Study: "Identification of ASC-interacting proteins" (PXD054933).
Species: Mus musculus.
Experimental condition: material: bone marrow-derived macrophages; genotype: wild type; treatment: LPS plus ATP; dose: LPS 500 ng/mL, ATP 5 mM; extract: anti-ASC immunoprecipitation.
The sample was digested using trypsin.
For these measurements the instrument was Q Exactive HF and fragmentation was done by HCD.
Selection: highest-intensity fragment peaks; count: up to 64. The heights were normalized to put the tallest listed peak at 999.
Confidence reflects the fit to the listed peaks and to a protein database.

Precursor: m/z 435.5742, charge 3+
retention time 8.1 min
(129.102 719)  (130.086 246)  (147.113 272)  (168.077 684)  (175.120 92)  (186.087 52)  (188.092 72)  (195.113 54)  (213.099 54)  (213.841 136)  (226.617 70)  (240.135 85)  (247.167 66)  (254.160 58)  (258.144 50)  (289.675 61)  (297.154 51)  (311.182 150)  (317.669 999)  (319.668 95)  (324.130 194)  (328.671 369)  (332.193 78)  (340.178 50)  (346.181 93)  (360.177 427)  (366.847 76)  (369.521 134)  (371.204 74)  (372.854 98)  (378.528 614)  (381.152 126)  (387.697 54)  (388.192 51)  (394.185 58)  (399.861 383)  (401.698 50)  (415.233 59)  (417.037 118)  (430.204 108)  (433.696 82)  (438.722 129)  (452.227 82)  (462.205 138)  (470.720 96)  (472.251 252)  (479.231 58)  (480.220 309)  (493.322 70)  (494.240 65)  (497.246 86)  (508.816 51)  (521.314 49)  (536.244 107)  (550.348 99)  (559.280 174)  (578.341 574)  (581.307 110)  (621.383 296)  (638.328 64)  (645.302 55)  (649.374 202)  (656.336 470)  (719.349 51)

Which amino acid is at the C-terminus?
K, that is, lysine.

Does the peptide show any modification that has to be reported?
No reportable modification.

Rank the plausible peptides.
RPGPLGAPSTHSK
Est. probability: 0.99

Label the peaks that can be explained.
y1 (147.113), y3 (371.204), y4 (472.251), y5 (559.280), y6 (656.336), y6 2+ (328.671), b2 (254.160), b3 (311.182), b5 (521.314), b6 (578.341), b6 2+ (289.675), b7 (649.374), y1-H2O (129.102), y1-NH3 (130.086), y6-H2O (638.328), y6-H2O 2+ (319.668), a5 (493.322), a6 (550.348), a7 (621.383)

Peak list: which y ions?
y1, y3, y4, y5 and y6.

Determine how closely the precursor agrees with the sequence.
Error +0.8 ppm vs. calculated m/z 435.5738.

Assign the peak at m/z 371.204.
The ion y3 accounts for m/z 371.204: the last 3 residues (HSK), charge 1+.

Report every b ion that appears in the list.
b2, b3, b5, b6 and b7.